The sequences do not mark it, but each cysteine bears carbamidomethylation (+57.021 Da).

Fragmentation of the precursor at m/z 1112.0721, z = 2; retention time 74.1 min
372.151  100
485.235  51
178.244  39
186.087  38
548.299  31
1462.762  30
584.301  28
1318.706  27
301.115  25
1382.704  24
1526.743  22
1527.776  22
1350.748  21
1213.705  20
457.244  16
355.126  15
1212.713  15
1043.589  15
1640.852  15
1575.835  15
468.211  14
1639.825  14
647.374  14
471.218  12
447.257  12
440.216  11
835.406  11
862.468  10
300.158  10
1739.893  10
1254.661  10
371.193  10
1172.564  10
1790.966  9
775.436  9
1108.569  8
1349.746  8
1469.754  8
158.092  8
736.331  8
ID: NADAIVIGSPIYM(ox)SQVTAQTK
Confidence: 99%
Formula: C96H159N25O33S | Theoretical neutral mass: 2222.1253 Da | Intensity explained: 72% | Bonds covered: 14 of 20 | Precursor neutral mass: 2222.130 Da
Fragment annotation:
372.151  100 = b(4)
485.235  51 = b(5)
178.244  39 = unknown
186.087  38 = b(2)
548.299  31 = y(5)
1462.762  30 = y(14)-CH4SO
584.301  28 = b(6)
1318.706  27 = y(12)-CH4SO
301.115  25 = b(3)
1382.704  24 = y(12)
1526.743  22 = y(14)
1527.776  22 = unknown
1350.748  21 = unknown
1213.705  20 = unknown
457.244  16 = a(5)
355.126  15 = b(4)-NH3
1212.713  15 = unknown
1043.589  15 = unknown
1640.852  15 = unknown
1575.835  15 = y(15)-CH4SO
468.211  14 = b(5)-NH3
1639.825  14 = y(15)
647.374  14 = y(6)
471.218  12 = unknown
447.257  12 = y(4)
440.216  11 = unknown
835.406  11 = unknown
862.468  10 = y(8)
300.158  10 = DAI internal
1739.893  10 = unknown
1254.661  10 = unknown
371.193  10 = ADAI internal
1172.564  10 = y(10)
1790.966  9 = unknown
775.436  9 = y(7)
1108.569  8 = y(10)-CH4SO
1349.746  8 = unknown
1469.754  8 = y(13)
158.092  8 = a(2)
736.331  8 = PIYM(ox)SQ internal

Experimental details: Taxon: Moorella thermoacetica ATCC 39073. Recorded for this sample: strain: ATCC 39073. Protease used: trypsin. MS instrument: Orbitrap Fusion Lumos | fragmentation: HCD.